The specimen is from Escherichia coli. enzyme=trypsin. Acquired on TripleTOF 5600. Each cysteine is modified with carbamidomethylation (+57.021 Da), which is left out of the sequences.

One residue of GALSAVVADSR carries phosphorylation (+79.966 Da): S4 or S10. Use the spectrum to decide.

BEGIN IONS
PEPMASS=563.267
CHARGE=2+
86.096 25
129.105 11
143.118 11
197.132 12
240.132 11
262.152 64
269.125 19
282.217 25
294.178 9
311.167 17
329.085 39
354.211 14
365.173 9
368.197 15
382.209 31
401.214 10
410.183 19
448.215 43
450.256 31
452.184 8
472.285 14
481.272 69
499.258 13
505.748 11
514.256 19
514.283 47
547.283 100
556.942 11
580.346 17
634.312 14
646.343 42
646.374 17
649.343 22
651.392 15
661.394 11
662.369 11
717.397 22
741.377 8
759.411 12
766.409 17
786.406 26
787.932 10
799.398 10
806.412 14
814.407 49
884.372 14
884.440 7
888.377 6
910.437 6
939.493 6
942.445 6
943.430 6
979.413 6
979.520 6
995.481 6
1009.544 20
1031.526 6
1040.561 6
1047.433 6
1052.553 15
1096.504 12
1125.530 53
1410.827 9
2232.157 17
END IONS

Take y2 at 262.152, y4 at 448.215 and y5 at 547.283: this evidence fits S4 and not S10. It sits on S4: GALS(ph)AVVADSR.

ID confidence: near certain, 99%
Matched peaks: 86.096 immonium L/I, 262.152 y2, 311.167 b4-H3PO4, 382.209 b5-H3PO4, 448.215 y4, 450.256 y9-H3PO4++, 481.272 b6-H3PO4, 514.283 precursor-H3PO4++, 547.283 y5, 580.346 b7-H3PO4, 646.343 y6, 651.392 b8-H3PO4, 717.397 y7, 766.409 b9-H3PO4, 786.406 y8-H3PO4, 884.372 y8, 1125.530 precursor